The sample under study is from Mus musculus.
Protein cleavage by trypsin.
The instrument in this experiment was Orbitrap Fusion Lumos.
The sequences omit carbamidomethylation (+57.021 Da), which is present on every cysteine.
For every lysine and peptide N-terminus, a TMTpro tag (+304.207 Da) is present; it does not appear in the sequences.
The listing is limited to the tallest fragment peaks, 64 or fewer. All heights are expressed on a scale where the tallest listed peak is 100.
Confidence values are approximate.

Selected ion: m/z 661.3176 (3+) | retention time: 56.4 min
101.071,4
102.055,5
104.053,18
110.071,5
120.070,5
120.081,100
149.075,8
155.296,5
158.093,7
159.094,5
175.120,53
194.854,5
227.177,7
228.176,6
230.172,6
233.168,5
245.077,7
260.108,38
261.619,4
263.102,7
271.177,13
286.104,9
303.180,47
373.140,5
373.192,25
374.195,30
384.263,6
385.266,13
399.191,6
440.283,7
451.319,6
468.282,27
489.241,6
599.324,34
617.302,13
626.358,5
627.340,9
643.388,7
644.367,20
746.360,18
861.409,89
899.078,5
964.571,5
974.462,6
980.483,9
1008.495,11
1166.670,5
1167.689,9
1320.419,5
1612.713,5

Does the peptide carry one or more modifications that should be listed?
Modifications to report: none.

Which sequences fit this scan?
1) YMFDFLDEQADQR, confident

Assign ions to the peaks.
{"immonium F": 120.081, "b4": 861.409, "y1": 175.120, "y2": 303.180, "b2": 599.324, "b1": 468.282, "immonium M": 104.053, "y6": 746.360, "y5": 617.302, "b5": 1008.495, "y1-NH3": 158.093, "int. FD": 263.102, "a1": 440.283, "int. DE": 245.077, "y4": 489.241, "y8": 974.462, "immonium E": 102.055, "int. DEQ": 373.140, "immonium Q": 101.071}